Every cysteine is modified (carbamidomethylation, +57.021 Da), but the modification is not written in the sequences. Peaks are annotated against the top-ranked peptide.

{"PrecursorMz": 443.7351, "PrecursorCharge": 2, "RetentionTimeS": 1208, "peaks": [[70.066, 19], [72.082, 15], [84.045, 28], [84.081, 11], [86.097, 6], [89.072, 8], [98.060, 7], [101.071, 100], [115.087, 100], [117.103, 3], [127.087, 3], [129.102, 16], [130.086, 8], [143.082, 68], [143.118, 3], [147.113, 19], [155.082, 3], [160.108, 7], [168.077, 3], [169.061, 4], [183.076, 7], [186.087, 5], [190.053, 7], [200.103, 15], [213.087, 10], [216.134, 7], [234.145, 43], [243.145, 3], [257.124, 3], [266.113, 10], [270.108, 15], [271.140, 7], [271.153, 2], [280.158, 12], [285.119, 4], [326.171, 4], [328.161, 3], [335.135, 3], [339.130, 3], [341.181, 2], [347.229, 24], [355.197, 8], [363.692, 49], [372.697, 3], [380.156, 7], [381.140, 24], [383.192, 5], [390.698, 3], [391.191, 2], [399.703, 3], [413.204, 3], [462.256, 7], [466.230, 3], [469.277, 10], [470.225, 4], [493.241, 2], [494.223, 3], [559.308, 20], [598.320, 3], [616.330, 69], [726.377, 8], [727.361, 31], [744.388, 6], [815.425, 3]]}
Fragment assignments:
147.113	y1+ +K
234.145	y2+ +S
347.229	y3+ +L
462.256	y4+ +D
559.308	y5+ +P
280.158	y5++
616.330	y6+ +G
744.388	y7+ +Q
372.697	y7++
815.425	y8+ +A
143.082	b2+ +AA
271.140	b3+ +Q
328.161	b4+ +G
129.102	y1-H2O+
130.086	y1-NH3+
216.134	y2-H2O+
271.153	y5-H2O++
598.320	y6-H2O+
726.377	y7-H2O+
727.361	y7-NH3+
363.692	y7-H2O++
399.703	y8-NH3++
115.087	a2+
243.145	a3+
127.087	internal-GP-CO
155.082	internal-GP
186.087	internal-QG
200.103	internal-AQ
213.087	internal-PD
257.124	internal-AQG
270.108	internal-GPD
326.171	internal-PDL
383.192	internal-GPDL
413.204	internal-PDLS
70.066	Imm-P
84.045	Imm-Q-NH3
84.081	Imm-K-NH3
86.097	Imm-L/I
101.071	Imm-Q
What it could be:
* AAQGPDLSK	99%
Modified residues: none; Elemental formula: C37H63N11O14; Calculated monoisotopic mass: 885.4556 Da; Error: +0.1 ppm; Backbone bonds with an ion: 8 of 8; Protein match: Keratin, type I cytoskeletal 13-like (LOC115575999, A0A671WEC4); Taxon: Sparus aurata; Precursor neutral mass: 885.456 Da; Specificity: one end was not made by the enzyme

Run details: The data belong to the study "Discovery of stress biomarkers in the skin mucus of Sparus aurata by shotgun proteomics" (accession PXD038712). The sample comes from Sparus aurata. Sample conditions: material: skin mucus; treatment: hypoxia. The sample was digested using trypsin. Instrument for these spectra: Q Exactive.